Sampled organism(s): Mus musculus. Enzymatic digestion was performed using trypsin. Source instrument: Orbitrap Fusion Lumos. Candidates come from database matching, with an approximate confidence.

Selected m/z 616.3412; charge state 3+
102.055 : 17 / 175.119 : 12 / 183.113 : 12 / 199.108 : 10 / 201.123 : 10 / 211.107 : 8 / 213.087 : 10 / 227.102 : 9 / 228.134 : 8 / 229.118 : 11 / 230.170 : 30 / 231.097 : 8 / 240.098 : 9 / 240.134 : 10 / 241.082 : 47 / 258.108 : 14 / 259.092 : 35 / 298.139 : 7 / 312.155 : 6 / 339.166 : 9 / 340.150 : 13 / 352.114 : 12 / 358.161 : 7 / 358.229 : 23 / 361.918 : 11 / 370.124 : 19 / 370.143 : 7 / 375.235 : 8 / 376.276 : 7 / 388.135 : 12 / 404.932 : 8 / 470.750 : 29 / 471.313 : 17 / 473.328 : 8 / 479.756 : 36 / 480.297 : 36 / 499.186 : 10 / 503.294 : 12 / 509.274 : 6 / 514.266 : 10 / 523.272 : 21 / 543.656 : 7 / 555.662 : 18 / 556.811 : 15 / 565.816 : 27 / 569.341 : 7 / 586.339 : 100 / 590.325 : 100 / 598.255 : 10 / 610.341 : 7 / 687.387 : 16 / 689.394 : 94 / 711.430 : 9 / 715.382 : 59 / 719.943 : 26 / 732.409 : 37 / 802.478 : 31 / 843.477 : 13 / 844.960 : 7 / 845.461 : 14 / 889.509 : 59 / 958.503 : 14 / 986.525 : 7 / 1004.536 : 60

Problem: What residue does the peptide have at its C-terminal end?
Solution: Residue: arginine (R).

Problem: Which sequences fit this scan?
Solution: QLDEK(+229.16)DSLVSQLSR [confident]

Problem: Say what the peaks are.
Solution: 175.119 y1, 375.235 y3, 503.294 y4, 590.325 y5, 689.394 y6, 802.478 y7, 889.509 y8, 1004.536 y9, 843.477 b5, 958.503 b6, 479.756 b6^2, 523.272 b7^2, 986.525 y9-18, 339.166 b3-18, 340.150 b3-17, 470.750 b6-18^2, 514.266 b7-18^2, 610.341 precursor-18^3, 183.113 int SL-18, 201.123 int SL, 229.118 int LD, 358.161 int LDE, 102.055 imm(E), 230.170 tag ion

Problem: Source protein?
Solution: Myosin-1 (Myh1, Q5SX40), residues 1297 to 1310.

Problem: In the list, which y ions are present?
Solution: y1, y3, y4, y5, y6, y7, y8 and y9.

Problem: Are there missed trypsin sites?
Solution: The enzyme failed to cut after K5, giving a count of 1.